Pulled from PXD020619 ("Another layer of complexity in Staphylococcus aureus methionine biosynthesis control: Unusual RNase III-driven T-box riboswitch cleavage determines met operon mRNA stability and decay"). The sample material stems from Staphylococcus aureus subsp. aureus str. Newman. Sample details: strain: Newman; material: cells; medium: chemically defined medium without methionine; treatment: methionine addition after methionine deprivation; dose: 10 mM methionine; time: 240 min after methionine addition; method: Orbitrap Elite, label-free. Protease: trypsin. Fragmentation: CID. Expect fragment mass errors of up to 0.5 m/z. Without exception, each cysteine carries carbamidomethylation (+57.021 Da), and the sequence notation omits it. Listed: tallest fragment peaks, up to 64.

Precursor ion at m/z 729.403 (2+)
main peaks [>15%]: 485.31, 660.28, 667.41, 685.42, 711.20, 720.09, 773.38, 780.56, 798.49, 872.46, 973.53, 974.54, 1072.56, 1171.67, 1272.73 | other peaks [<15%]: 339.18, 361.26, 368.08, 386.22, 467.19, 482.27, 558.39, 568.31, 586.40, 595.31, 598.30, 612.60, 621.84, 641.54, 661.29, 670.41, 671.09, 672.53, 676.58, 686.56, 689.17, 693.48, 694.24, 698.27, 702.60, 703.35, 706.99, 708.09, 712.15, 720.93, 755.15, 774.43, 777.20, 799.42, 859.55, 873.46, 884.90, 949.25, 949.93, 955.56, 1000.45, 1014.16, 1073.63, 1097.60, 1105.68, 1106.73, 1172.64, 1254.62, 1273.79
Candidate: GKTVVTVLPSN(deam)GER
Estimated probability: 0.98
Close rivals: -
PTMs: deamidation on N11 | Theoretical neutral mass: 1456.7886 Da | Matched intensity: 77% | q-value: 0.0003 | Measured neutral mass: 1456.791 Da
Assignments:
361.26,y3
386.22,b4
467.19,b5-18
485.31,b5
558.39,a6
568.31,b6-18
586.40,b6
660.28,y6
661.29,y6 iso1
667.41,b7-18
685.42,b7
686.56,b7 iso1
720.09,precursor-18(2+)
773.38,y7
774.43,y7 iso1
780.56,b8-18
798.49,b8
799.42,b8 iso1
872.46,y8
873.46,y8 iso1
955.56,y9-18
973.53,y9
974.54,y9 iso1
1072.56,y10
1073.63,y10 iso1
1097.60,b11
1171.67,y11
1172.64,y11 iso1
1254.62,y12-18
1272.73,y12
1273.79,y12 iso1